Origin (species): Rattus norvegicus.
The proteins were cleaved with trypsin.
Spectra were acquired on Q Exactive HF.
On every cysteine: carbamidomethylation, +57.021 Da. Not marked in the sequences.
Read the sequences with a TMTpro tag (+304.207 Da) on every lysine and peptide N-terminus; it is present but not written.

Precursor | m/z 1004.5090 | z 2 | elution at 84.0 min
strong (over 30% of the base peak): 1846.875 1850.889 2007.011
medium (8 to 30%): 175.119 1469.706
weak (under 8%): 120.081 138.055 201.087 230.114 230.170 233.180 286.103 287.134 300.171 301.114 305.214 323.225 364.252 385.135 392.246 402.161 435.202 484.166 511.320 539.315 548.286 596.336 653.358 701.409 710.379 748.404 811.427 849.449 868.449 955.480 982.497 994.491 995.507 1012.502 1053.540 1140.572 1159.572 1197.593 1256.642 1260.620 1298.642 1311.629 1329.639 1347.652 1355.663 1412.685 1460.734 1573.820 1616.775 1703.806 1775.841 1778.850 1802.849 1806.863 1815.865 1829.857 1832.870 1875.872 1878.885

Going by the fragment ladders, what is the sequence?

The precursor at m/z 1004.5090, charge 2+, has a neutral mass of 2007.003 Da.

y series, read from the C-terminus, beginning at water plus a proton (19.018):
y1 175.119: +156.101 = R
y3 435.202: +260.083 = a gap, perhaps E + M
y4 548.286: +113.084 = L/I
y6 748.404: +200.118 = a gap, perhaps L/I + S, or T + V
y7 849.449: +101.045 = T
y9 1053.540: +204.091 = a gap, perhaps F + G
y10 1140.572: +87.032 = S
y11 1197.593: +57.021 = G
y12 1298.642: +101.049 = T
y13 1355.663: +57.021 = G
y14 1412.685: +57.022 = G
y15 1469.706: +57.021 = G
y16 1616.775: +147.069 = F
Gap between the last y ion and the whole peptide (MH+): 391.24 = S with the terminal +304.21

Take a proton (1.007) as the start and read the b series from the N-terminus:
b1 392.246: +391.239 = S with the terminal +304.21
b2 539.315: +147.069 = F
b3 596.336: +57.021 = G
b4 653.358: +57.022 = G
b5 710.379: +57.021 = G
b6 811.427: +101.048 = T
b7 868.449: +57.022 = G
b8 955.480: +87.031 = S
b9 1012.502: +57.022 = G
b10 1159.572: +147.070 = F
b11 1260.620: +101.048 = T
b12 1347.652: +87.032 = S
b13 1460.734: +113.082 = L/I
b14 1573.820: +113.086 = L/I
Delta mass, final b ion to full peptide (MH+ minus water): 416.18 = a gap, not read here

These singly charged ions give only part of the sequence: SFGGGTGSGFTSLL{260.083}R. Read L as L or I.

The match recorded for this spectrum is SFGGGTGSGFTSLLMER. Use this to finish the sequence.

ME accounts for the 260.083 gap (calc. 260.083).
Its calculated mass is 2007.006 Da, and the precursor gives 2007.003.

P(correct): 99%
Peak assignments:
175.119 y1
435.202 y3
548.286 y4
748.404 y6
849.449 y7
1053.540 y9
1140.572 y10
1197.593 y11
1298.642 y12
1355.663 y13
1412.685 y14
1469.706 y15
1616.775 y16
392.246 b1
539.315 b2
596.336 b3
653.358 b4
710.379 b5
811.427 b6
868.449 b7
955.480 b8
1012.502 b9
1159.572 b10
1260.620 b11
1347.652 b12
1460.734 b13
1573.820 b14
287.134 y2-NH3
994.491 b9-H2O
1329.639 b12-H2O
364.252 a1
511.320 a2
995.507 parent-H2O++
120.081 F immonium
305.214 intact tag